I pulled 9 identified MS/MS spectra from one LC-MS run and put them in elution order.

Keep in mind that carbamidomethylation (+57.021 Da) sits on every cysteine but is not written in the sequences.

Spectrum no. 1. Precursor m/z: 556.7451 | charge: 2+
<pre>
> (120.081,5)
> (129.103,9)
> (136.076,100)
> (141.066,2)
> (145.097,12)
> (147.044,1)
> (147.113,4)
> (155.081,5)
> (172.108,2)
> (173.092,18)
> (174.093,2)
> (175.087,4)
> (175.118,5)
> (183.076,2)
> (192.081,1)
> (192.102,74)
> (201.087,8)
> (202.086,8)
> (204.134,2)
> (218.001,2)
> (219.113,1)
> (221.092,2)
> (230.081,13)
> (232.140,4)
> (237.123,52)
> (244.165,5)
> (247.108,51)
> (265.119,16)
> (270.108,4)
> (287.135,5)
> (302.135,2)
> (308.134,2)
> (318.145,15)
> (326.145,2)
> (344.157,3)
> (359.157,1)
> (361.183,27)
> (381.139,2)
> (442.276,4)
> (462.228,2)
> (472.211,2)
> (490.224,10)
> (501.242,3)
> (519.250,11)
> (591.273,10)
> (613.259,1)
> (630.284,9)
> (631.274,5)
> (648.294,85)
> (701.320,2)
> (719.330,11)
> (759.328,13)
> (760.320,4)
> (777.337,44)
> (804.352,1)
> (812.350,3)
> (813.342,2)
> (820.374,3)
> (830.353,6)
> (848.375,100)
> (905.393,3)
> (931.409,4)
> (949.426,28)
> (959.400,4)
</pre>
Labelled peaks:
ion	m/z
y3 +GRE	361.183
y4 +E	490.224
y5 +T	591.273
y6 +G	648.294
y7 +E	777.337
y8 +A	848.375
y9 +T	949.426
b2 +YT	265.119
y2-NH3	287.135
y3-NH3	344.157
y4-H2O	472.211
y6-H2O	630.284
y6-NH3	631.274
y7-H2O	759.328
y9-H2O	931.409
b2-H2O	247.108
b3-H2O	318.145
a2	237.123
int(TA-CO)	145.097
int(TA-H2O)	155.081
int(TA)	173.092
int(AE-H2O)	183.076
int(AE)	201.087
int(TAE)	302.135
int(TAEG)	359.157
immonium Y	136.076
Possible peptides: {"YTAEGTEGRE": "99%"}
Modifications: none | Elemental formula: C45H69N13O20 | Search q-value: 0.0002 | From protein: TRPM8 channel-associated factor 3 (Tcaf3, Q6QR59) | Residues: 905-914 | Species: Mus musculus

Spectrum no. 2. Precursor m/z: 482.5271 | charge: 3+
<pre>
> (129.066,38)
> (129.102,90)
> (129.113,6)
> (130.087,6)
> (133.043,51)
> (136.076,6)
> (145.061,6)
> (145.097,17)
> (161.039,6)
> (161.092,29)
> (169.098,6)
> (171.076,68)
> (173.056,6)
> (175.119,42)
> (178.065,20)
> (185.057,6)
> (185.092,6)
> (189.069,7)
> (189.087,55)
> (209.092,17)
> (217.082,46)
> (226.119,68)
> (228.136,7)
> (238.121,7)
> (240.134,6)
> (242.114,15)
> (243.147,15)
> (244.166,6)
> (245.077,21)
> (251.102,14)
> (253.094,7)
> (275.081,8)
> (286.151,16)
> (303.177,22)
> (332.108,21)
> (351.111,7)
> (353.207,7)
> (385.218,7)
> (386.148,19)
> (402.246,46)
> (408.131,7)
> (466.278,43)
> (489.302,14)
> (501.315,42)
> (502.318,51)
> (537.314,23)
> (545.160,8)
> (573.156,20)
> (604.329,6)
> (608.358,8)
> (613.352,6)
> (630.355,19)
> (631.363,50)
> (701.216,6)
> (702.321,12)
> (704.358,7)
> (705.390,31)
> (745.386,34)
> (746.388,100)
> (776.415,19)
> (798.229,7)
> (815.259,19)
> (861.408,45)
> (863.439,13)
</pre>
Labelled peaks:
ion	m/z
y2 +KP	244.166
b4	573.156
b5 +Q	701.216
b5++	351.111
b6 +N	815.259
b6++	408.131
b6-NH3	798.229
a1	133.043
a4	545.160
Possible peptides: {"CCDHQNLCNKP": "90%"}
Modifications: only the fixed ones | Elemental formula: C55H88N20O20S3 | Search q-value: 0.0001 | From protein: Prostate and testis expressed protein 14 (Pate14, Q3UN54) | Residues: 89-99 | Species: Mus musculus
Probably co-isolated: TDDEVVQR (2+, m/z 481.23): y1 175.119, b2 217.082, y2 303.177, b3 332.108, y3 402.246, y4 501.315, y5 630.355, y6 745.386

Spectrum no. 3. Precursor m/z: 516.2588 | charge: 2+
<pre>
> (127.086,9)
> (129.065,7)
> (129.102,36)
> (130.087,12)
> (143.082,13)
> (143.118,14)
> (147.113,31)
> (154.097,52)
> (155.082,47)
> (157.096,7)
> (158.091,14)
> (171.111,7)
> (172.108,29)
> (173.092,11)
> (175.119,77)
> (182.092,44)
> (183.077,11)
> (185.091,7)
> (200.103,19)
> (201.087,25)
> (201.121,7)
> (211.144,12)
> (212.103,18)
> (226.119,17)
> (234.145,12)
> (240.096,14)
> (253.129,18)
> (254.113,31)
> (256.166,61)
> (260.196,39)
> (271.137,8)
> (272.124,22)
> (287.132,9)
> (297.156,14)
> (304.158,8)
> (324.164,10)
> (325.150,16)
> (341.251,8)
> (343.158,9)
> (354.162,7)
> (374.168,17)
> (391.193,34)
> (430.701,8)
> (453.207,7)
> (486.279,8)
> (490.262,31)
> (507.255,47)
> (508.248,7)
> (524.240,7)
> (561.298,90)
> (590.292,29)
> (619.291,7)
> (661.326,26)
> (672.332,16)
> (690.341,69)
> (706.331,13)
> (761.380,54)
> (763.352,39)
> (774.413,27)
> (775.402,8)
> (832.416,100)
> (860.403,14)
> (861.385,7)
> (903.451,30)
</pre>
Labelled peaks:
ion	m/z
y1 +R	175.119
y2 +E	304.158
y3 +S	391.193
y4 +V	490.262
y5 +A	561.298
y6 +E	690.341
y7 +A	761.380
y8 +A	832.416
y9 +A	903.451
b2 +QA	200.103
b3 +A	271.137
y1-NH3	158.091
y2-NH3	287.132
y3-NH3	374.168
y6-H2O	672.332
b2-H2O	182.092
b2-NH3	183.077
b3-H2O	253.129
b3-NH3	254.113
b4-H2O	324.164
b4-NH3	325.150
b5-H2O	453.207
a2	172.108
parent-H2O++	507.255
int(AA)	143.082
int(AV-CO)	143.118
int(AV)	171.111
int(AE-CO)	173.092
int(AE)	201.087
int(AAE)	272.124
Possible peptides: {"QAAAEAVSER": "99%"}
Modifications: none | Elemental formula: C41H70N14O17 | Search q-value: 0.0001 | From protein: Sarcolemmal membrane-associated protein (Slmap, Q3URD3) | Residues: 606-615 | Species: Mus musculus

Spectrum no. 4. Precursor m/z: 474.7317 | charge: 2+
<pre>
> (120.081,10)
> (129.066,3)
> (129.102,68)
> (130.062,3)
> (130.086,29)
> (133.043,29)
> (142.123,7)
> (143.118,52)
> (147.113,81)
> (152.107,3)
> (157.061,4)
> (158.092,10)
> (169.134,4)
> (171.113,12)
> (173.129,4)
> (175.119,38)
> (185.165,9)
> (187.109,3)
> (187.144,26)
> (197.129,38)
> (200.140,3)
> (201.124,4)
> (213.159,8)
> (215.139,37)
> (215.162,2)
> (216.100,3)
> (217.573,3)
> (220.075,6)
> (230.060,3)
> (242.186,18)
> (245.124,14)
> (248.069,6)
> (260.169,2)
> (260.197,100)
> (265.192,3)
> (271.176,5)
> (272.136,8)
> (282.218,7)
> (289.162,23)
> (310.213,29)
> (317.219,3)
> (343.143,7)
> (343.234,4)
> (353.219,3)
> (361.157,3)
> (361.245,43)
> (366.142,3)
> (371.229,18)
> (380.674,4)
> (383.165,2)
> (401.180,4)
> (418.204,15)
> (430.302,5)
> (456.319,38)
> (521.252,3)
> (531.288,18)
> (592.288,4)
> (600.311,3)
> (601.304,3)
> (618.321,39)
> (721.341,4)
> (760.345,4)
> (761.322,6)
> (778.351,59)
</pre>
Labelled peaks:
ion	m/z
y1 +R	175.119
y2 +N	289.162
y3 +E	418.204
y4 +I	531.288
y5 +S	618.321
y6 +C	778.351
b2 +AV	171.113
y1-NH3	158.092
y2-NH3	272.136
y3-NH3	401.180
y5-H2O	600.311
y6-H2O	760.345
y6-NH3	761.322
y6-H2O++	380.674
a2	143.118
int(CSI-H2O)	343.143
int(CSI)	361.157
immonium C(cam)	133.043
Possible peptides: {"AVCSIENR": "99%"}
Modifications: only the fixed ones | Elemental formula: C37H65N13O14S | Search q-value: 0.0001 | From protein: Beta-microseminoprotein (Msmb, O08540) | Residues: 20-27 | Species: Mus musculus

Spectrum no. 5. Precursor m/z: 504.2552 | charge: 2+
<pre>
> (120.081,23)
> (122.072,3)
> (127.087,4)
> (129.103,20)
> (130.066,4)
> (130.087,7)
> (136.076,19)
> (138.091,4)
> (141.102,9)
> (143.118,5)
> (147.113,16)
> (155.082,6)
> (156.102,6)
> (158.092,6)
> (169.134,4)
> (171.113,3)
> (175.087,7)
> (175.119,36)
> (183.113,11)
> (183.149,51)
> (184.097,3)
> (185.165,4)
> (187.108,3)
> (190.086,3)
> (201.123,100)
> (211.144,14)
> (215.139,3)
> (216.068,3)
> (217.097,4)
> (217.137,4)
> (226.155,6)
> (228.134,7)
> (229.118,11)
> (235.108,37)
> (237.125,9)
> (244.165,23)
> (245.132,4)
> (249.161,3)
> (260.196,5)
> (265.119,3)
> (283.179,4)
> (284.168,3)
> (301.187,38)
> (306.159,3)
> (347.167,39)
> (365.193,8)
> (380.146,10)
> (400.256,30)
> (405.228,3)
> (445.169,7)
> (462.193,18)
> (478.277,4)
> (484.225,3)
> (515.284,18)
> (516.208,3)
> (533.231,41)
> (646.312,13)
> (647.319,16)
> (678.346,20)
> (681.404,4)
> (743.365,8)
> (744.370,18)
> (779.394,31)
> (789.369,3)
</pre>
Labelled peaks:
ion	m/z
y1 +K	147.113
y2 +P	244.165
y3 +G	301.187
y4 +V	400.256
y5 +D	515.284
y6 +Y	678.346
y7 +T	779.394
b2 +DL	229.118
y1-H2O	129.103
y1-NH3	130.087
y2-H2O	226.155
y3-H2O	283.179
a2	201.123
int(TYD)	380.146
immonium Y	136.076
Possible peptides: {"DLTYDVGPK": "99%"}
Modifications: none | Elemental formula: C45H70N10O16 | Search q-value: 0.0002 | From protein: Cysteine-rich secretory protein 1 (Crisp1, Q03401) | Residues: 122-130 | Species: Mus musculus

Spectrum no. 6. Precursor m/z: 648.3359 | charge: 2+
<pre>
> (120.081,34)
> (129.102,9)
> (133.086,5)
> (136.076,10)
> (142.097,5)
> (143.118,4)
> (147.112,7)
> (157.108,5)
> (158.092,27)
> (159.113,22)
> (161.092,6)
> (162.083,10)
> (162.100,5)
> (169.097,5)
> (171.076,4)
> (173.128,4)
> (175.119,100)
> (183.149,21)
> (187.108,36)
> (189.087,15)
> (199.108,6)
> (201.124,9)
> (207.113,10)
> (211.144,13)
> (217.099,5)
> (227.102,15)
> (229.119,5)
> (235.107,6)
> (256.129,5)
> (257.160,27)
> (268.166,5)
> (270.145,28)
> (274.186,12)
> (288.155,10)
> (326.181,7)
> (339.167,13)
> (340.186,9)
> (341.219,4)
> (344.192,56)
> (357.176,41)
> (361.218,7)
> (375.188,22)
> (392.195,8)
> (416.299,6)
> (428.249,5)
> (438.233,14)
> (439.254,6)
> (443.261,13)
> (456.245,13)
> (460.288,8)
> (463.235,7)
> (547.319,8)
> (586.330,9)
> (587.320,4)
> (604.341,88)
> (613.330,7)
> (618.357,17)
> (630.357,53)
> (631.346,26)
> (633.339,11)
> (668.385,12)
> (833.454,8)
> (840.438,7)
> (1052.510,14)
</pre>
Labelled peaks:
ion	m/z
y1 +K	147.112
y3 +NM	392.195
y4 +A	463.235
y6 +GL	633.339
b2 +FS	235.107
y1-H2O	129.102
b2-H2O	217.099
a2	207.113
immonium F	120.081
Possible peptides: {"FSVESLGLANMK": "90%"}
Modifications: none | Elemental formula: C57H94N14O18S | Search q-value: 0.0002 | From protein: Protein-glutamine gamma-glutamyltransferase 4 (Tgm4, Q8BZH1) | Residues: 608-619 | Species: Mus musculus

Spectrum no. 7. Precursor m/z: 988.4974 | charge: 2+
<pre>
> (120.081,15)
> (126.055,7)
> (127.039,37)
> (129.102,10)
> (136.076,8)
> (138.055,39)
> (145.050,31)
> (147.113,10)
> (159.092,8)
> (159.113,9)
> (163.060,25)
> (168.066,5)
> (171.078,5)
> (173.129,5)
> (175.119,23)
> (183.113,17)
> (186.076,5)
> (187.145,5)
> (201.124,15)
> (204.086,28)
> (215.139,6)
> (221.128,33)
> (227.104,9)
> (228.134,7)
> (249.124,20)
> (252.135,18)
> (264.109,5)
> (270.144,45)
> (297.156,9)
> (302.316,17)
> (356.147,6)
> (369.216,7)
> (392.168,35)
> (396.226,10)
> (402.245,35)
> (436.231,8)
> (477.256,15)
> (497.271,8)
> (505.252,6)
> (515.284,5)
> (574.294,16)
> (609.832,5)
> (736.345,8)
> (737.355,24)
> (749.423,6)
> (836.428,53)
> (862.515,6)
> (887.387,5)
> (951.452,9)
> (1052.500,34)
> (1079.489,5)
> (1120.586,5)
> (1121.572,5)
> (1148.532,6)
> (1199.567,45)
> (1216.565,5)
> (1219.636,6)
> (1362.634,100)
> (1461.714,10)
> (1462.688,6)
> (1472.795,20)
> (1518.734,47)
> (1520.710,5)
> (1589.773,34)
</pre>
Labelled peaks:
ion	m/z
y1 +R	175.119
y3 +IN	402.245
y5 +GD	574.294
y6 +Y	737.355
y7 +V	836.428
y8 +D	951.452
y9 +T	1052.500
y10 +F	1199.567
y11 +Y	1362.634
y12 +V	1461.714
y13 +G	1518.734
y14 +A	1589.773
b2 +VT	201.124
b6	515.284
b2-H2O	183.113
b3-H2O	270.144
b4-H2O	369.216
b6-H2O	497.271
a2	173.129
int(FT-CO)	221.128
int(IN)	228.134
int(FT)	249.124
immonium F	120.081
immonium Y	136.076
Possible peptides: {"VTSVAGVYFTDVYGDINR": "90%"}
Modifications: none | Elemental formula: C89H134N22O29 | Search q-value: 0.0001 | From protein: TRPM8 channel-associated factor 2 (Tcaf2, Q921K8) | Residues: 176-193 | Species: Mus musculus

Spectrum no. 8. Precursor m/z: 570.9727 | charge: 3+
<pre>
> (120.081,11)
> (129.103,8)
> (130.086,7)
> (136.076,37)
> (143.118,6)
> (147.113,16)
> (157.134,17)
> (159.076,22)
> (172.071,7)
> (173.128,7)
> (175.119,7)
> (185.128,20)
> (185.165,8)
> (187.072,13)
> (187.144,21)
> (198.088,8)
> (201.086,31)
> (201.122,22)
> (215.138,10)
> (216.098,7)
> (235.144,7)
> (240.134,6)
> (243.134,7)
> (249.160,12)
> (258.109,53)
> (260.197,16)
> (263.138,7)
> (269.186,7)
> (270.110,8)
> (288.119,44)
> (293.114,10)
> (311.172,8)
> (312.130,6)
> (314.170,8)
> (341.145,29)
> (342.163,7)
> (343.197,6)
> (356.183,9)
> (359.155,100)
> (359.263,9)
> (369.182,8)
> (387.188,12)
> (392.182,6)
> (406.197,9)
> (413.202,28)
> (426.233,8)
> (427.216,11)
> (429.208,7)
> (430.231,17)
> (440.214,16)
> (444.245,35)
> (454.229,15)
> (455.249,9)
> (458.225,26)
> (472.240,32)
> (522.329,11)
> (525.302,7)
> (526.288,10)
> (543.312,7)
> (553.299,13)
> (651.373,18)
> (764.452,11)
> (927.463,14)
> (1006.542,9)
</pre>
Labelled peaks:
ion	m/z
y1 +K	147.113
y2 +L	260.197
y3 +V	359.263
y4 +Y	522.329
y5 +E	651.373
y6 +L	764.452
y9 +GNA	1006.542
b5	429.208
y1-H2O	129.103
y1-NH3	130.086
b4-H2O	312.130
immonium Y	136.076
Possible peptides: {"GGSQVYIGNALEYVLK": "90%"}
Modifications: none | Elemental formula: C78H123N19O24 | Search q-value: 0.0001 | From protein: Collagen alpha-3(VI) chain (Col6a3, E9PWQ3) | Residues: 1303-1318 | Species: Mus musculus

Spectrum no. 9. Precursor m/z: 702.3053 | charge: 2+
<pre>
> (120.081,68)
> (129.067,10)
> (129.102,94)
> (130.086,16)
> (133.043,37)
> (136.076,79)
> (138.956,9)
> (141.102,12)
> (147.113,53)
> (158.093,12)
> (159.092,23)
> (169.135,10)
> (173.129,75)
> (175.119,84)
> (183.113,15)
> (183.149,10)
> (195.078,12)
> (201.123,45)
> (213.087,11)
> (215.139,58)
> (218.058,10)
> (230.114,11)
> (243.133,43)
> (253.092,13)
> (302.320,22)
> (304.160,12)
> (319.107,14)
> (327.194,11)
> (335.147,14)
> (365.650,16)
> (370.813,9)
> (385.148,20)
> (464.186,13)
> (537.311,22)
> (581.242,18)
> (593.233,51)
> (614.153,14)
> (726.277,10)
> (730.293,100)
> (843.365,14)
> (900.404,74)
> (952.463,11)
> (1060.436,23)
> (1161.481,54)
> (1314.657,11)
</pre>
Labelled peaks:
ion	m/z
y1 +R	175.119
y2 +C	335.147
y3 +E	464.186
y4 +E	593.233
y5 +H	730.293
y5++	365.650
y6 +I	843.365
y7 +G	900.404
y8 +C	1060.436
y9 +T	1161.481
y9++	581.242
b2 +IE	243.133
y1-NH3	158.093
a2	215.139
int(CG)	218.058
int(TCG)	319.107
immonium C(cam)	133.043
Possible peptides: {"IETCGIHEECR": "99%"}
Modifications: only the fixed ones | Elemental formula: C55H90N18O21S2 | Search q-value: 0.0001 | From protein: Mucin-2 (Fcgbpl1, E9PVG8) | Residues: 2006-2016 | Species: Mus musculus

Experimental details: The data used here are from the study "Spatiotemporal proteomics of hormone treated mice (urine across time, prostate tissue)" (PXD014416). Sample organism: Mus musculus. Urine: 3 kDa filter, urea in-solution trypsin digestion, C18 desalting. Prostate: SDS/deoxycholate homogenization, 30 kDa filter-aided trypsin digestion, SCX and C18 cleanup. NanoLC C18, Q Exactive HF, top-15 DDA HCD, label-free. Sample conditions: material: prostate; treatment: untreated; time: 8 weeks. Peptides were generated by digestion with trypsin. Precursors were fragmented using HCD.